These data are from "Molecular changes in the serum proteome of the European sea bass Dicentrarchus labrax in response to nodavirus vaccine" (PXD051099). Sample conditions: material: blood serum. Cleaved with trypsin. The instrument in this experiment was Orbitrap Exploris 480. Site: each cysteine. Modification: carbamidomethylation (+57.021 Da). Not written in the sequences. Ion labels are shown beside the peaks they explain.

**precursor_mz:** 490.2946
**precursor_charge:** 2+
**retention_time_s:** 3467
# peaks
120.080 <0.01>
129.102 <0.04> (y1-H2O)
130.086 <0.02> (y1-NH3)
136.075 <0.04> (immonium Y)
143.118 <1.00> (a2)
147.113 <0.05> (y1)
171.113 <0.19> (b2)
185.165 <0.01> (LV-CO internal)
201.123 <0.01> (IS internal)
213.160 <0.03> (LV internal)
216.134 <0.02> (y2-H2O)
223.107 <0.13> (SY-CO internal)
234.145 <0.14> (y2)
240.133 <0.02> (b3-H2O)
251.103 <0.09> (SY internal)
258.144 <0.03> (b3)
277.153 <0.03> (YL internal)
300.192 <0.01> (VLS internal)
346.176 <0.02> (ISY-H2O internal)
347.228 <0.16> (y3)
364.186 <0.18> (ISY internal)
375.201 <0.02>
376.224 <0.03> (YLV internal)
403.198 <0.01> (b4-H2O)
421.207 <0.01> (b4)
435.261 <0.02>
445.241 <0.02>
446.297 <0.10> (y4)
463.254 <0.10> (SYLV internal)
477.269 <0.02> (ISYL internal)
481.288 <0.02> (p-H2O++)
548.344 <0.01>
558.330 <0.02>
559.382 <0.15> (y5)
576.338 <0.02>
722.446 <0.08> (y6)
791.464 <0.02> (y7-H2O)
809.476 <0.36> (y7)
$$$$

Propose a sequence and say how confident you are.
GISYLVLSK, probability 99%

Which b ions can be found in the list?
b2, b3 and b4.

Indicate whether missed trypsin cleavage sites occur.
Zero missed sites.

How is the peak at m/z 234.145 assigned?
m/z 234.145 is identified as y2, representing the last 2 residues (SK), charge 1+.